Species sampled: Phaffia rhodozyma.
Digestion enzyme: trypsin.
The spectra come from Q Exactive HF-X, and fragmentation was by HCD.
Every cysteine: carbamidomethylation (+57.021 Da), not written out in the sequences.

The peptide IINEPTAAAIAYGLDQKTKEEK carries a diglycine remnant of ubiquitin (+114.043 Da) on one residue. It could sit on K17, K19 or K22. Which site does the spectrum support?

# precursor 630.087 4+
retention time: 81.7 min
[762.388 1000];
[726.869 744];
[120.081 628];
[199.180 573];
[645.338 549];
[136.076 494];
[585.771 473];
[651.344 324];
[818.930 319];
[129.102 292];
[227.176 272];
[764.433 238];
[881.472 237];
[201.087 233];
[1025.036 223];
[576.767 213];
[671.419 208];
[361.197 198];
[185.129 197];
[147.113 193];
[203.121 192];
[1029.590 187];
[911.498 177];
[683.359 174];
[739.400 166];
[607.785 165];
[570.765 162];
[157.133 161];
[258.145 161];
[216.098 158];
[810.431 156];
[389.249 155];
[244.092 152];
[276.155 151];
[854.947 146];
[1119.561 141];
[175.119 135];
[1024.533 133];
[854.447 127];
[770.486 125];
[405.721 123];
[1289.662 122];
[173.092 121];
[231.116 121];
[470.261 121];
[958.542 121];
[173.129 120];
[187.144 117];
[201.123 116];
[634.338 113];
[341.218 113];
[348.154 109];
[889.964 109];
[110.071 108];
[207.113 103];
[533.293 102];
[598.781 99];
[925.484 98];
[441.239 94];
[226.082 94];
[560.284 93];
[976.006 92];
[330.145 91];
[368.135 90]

IINEPTAAAIAYGLDQK[+114.0429]TKEEK, with K17 as the site. Agreement with y4 at 533.293 and y5 at 634.338 is found for K17 but not for K19. There is a fit between y1 at 147.113, y2 at 276.155 and y5 at 634.338 and K17, and none between y1 at 147.113, y2 at 276.155 and y5 at 634.338 and K22.

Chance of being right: 98%
Identified fragments:
- y1-H2O, 129.10
- immonium Y, 136.08
- y1, 147.11
- internal-AI-CO, 157.13
- internal-TA, 173.09
- internal-AI, 185.13
- a2, 199.18
- internal-NE-CO, 216.10
- internal-NE-H2O, 226.08
- b2, 227.18
- internal-NE, 244.09
- y2-H2O, 258.15
- y2, 276.16
- b3, 341.22
- b4, 470.26
- y4, 533.29
- y8 2+, 560.28
- y5, 634.34
- y10 2+, 645.34
- y18 3+, 683.36
- y11 2+, 726.87
- b7, 739.40
- y12 2+, 762.39
- b8, 810.43
- y13 2+, 818.93
- y14 2+, 854.45
- y14 2+ iso1, 854.95
- b9, 881.47
- y15 2+, 889.96
- y16 2+, 925.48
- y17 2+, 976.01
- y18 2+, 1024.53
- y18 2+ iso1, 1025.04
- y8, 1119.56
- y10, 1289.66